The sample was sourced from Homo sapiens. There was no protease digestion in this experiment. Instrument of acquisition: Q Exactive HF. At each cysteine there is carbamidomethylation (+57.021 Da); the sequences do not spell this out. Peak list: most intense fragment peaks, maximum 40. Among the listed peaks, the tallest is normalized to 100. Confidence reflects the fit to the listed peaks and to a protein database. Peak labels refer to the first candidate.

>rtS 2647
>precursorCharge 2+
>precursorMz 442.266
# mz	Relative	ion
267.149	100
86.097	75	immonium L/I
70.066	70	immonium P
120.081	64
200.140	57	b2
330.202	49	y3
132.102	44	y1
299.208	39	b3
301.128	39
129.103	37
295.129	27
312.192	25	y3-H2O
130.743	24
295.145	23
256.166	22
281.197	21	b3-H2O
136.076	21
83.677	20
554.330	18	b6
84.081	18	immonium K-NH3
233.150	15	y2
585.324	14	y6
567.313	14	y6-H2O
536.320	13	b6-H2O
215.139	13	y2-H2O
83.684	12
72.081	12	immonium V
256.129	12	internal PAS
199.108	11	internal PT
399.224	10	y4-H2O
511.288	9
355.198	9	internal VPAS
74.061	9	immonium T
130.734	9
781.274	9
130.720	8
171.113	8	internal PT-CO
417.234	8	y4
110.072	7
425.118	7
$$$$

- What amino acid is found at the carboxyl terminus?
  Leucine or isoleucine, i.e. L/I.

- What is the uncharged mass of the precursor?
  882.517 Da. Working: subtract the proton mass 1.00728 from the m/z, then multiply by 2.

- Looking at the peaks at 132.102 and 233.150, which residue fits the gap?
  Gap 101.048: threonine (T), residue mass 101.048.

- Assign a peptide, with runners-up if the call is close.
  AKVPASPTL (0.99)